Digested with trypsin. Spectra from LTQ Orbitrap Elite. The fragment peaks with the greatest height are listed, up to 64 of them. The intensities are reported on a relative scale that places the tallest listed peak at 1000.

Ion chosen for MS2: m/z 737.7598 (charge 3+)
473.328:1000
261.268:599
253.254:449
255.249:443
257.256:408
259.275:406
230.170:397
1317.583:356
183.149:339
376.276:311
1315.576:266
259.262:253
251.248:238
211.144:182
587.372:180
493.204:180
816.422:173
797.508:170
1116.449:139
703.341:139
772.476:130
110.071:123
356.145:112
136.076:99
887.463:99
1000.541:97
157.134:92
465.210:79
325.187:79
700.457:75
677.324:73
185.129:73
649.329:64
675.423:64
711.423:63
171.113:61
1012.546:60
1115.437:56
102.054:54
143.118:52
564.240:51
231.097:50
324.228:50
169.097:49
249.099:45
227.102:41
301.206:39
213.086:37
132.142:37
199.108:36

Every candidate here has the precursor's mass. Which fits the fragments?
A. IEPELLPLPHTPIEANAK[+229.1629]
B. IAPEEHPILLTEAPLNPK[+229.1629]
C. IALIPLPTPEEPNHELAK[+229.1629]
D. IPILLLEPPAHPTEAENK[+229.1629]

B: IAPEEHPILLTEAPLNPK[+229.1629]. b and y ions with a match: 1 for A, 9 for B, 2 for C and 3 for D.

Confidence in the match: 99%
Fragment annotation: [(102.054, "imm(E)"), (110.071, "imm(H)"), (157.134, "a2"), (185.129, "b2"), (230.170, "cleaved tag"), (324.228, "int(PIL)"), (325.187, "int(PLN)"), (356.145, "int(PEE)"), (376.276, "y1"), (473.328, "y2"), (493.204, "int(PEEH)"), (587.372, "y3"), (649.329, "a6"), (677.324, "b6"), (700.457, "y4"), (703.341, "int(PEEHPI)"), (797.508, "y5"), (887.463, "b8"), (1000.541, "b9")]